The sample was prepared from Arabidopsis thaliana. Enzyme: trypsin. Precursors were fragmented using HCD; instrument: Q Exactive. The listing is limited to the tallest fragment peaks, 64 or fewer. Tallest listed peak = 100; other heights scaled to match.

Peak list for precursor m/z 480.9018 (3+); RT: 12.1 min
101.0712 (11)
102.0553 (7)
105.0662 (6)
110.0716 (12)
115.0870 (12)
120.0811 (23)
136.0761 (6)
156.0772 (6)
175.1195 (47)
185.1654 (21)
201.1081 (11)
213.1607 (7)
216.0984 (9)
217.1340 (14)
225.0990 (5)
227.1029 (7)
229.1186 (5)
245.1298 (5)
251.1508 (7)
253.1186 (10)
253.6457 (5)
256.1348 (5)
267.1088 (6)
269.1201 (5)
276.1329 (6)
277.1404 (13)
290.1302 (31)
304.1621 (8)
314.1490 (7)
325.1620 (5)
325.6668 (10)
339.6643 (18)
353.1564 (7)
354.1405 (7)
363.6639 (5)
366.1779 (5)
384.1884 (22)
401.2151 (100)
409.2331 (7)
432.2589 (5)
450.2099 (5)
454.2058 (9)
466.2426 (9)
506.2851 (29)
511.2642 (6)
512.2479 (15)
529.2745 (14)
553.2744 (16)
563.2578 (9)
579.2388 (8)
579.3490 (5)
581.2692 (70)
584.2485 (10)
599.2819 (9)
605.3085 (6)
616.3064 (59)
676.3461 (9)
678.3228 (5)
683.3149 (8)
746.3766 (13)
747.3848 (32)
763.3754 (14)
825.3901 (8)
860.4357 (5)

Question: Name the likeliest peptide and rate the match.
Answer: GASHEVPFSQPER 0.99

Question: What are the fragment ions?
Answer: y1 (175.1195), y2 (304.1621), y3 (401.2151), y4 (529.2745), y5 (616.3064), y6 (763.3754), y7 (860.4357), b3 (216.0984), b4 (353.1564), b6 (581.2692), b7 (678.3228), b7++ (339.6643), b8 (825.3901), y3-NH3 (384.1884), y4-H2O (511.2642), y4-NH3 (512.2479), y4-H2O++ (256.1348), y5-NH3 (599.2819), b6-H2O (563.2578), a2 (101.0712), a4 (325.1620), a6 (553.2744), int. PF-CO (217.1340), int. SH (225.0990), int. PE (227.1029), int. EV (229.1186), int. PF (245.1298), int. HE (267.1088), int. SHE (354.1405), int. HEV (366.1779), E immonium (102.0553), H immonium (110.0716), F immonium (120.0811)

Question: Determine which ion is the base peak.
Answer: The peak at m/z 401.2151 is y3: the last 3 residues (PER), charge 1+.

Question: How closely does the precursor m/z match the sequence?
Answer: Since the calculated m/z is 480.9004, the error works out to +2.9 ppm.

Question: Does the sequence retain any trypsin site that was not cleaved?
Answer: The peptide contains none.